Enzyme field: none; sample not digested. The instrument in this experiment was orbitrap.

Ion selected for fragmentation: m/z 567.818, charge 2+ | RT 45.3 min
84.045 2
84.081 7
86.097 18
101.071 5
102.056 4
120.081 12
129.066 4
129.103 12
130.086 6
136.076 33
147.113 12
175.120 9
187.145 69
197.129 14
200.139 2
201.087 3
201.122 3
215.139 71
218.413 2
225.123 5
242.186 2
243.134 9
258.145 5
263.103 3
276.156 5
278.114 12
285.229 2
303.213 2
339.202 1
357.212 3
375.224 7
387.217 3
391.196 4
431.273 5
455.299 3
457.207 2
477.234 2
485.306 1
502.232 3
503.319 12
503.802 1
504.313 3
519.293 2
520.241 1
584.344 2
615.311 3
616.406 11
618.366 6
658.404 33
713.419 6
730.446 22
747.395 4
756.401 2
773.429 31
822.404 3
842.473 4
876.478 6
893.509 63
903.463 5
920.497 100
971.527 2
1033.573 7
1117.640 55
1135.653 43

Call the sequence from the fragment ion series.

A precursor at m/z 567.818 with charge 2+ means a neutral mass of 1133.621 Da.

The y-ion series, read from the C-terminus, with a start of 19.018 (water plus a proton):
y1 175.120: +156.102 = R
y2 303.213: +128.093 = K
y3 431.273: +128.060 = Q
y5 658.404: +227.131 = possibly A + R, or L/I + N, or Q + V (order not shown)
y6 773.429: +115.025 = D
y7 920.497: +147.068 = F
y8 1033.573: +113.076 = L/I
Last y ion to whole peptide (MH+): 101.06 = T

b-ion ladder, read starting at the N-terminus, from a single proton (1.007):
b2 215.139: +214.132 = possibly L/I + T (order not shown)
b4 477.234: +262.095 = possibly D + F, or M + M (order not shown)

Together the steps give TLFD<gap 227.131>QKR, with each open stretch written as its mass. L = Leu or Ile.

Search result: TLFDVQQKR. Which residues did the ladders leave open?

VQ weighs 227.127, for the gap of 227.131.
Calculated mass 1133.619 Da; observed 1133.621 Da.

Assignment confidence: 99%
Explained peaks: {"920.50": "y7", "215.14": "b2", "187.15": "a2", "658.40": "y5", "773.43": "y6", "86.10": "imm L/I", "197.13": "b2-H2O", "120.08": "imm F", "175.12": "y1", "1033.57": "y8", "84.08": "imm K-NH3", "903.46": "y7-NH3", "431.27": "y3", "101.07": "imm Q", "263.10": "internal FD", "387.22": "y6^2+", "84.05": "imm Q-NH3", "303.21": "y2", "756.40": "y6-NH3", "477.23": "b4"}
Another precursor seems to contribute: EIYNIKVEK/2 at m/z 568.32, with y1 147.11, b2 243.13, y2 276.16, y3 375.22, y4 503.32, b4 520.24, y5 616.41, y6 730.45, y7 893.51